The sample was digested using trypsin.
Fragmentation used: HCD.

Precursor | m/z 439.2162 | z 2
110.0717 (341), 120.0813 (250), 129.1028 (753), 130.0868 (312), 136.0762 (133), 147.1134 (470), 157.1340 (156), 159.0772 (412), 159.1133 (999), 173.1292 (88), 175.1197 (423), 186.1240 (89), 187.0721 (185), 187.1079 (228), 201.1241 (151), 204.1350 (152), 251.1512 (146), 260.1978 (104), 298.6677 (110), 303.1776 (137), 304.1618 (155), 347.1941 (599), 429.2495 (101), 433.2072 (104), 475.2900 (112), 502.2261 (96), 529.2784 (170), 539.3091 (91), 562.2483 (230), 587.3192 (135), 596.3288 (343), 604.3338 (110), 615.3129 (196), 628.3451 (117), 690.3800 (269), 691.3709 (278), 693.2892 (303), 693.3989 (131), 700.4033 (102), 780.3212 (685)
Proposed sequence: AN[Deamidated]SDATLGK
Est. probability: 65%
Alternative assignments: DASEGSALK - 30%
The evidence is split between these peptides.
Fragment ions under the best match:
- 147.11: y1 +K
- 204.14: y2 +G
- 604.33: y6
- 691.37: y7 +S
- 187.07: b2 +AN[Deamidated]
- 129.10: y1-H2O
- 130.09: y1-NH3
- 186.12: y2-H2O
- 187.11: y2-NH3
- 201.12: y4-NH3^2+
- 159.08: a2